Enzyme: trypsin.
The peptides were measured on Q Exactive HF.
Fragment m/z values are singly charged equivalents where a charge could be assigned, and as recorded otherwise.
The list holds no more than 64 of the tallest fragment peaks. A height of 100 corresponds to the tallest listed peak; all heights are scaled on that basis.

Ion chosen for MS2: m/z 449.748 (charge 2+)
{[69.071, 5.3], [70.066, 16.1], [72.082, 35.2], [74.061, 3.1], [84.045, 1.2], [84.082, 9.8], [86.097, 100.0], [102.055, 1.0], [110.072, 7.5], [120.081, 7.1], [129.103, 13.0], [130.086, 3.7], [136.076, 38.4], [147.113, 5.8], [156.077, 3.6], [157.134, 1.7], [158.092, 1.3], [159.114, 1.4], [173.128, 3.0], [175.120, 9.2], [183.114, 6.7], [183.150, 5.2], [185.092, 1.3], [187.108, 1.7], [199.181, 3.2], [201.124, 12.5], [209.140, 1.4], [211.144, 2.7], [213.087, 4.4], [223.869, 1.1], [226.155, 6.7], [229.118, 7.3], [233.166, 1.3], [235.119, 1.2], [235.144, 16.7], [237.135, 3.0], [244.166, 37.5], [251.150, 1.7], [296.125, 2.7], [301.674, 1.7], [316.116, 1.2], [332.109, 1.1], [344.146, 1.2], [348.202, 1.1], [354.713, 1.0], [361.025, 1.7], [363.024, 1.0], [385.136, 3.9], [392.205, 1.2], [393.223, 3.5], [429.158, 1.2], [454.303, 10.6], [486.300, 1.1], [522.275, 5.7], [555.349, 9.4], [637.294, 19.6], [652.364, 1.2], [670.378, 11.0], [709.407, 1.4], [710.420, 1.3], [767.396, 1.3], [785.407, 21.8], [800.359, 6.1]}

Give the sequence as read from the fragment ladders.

With m/z 449.748 and charge 2+, the precursor has a neutral mass of 897.481 Da.

y ladder (C-terminus first), start = water + proton (19.018):
y1 147.113: +128.095 = K
y2 244.166: +97.053 = P
y4 454.303: +210.137 = a gap that could be L/I + P
y5 555.349: +101.046 = T
y6 670.378: +115.029 = D
y7 785.407: +115.029 = D
From the final y ion to the full peptide (MH+): 113.08 = L/I

Stepping through the b ions from the N-terminus, beginning from a proton (1.007):
b2 229.118: +228.111 = a gap that could be D + L/I, or E + V, or M + P
b3 344.146: +115.028 = D

Putting the steps together: LDDT[gap 210.137]PK. This is not a full sequence. Mass does not tell L from I, so L stands for either.

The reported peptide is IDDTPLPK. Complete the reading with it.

The gap of 210.137 is PL, calculated 210.137.
Its calculated mass is 897.481 Da, and the precursor gives 897.481.

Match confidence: confident, 99%
Matched peaks:
ion	m/z
y1+	147.113
y2+	244.166
y4+	454.303
y5+	555.349
y6+	670.378
y7+	785.407
b2+	229.118
b3+	344.146
y1-H2O+	129.103
y1-NH3+	130.086
y2-H2O+	226.155
y6-H2O+	652.364
y7-H2O+	767.396
a2+	201.124
internal PL-CO	183.150
internal PL	211.144
internal DDT	332.109
immonium P	70.066
immonium T	74.061
immonium K-NH3	84.082
immonium L/I	86.097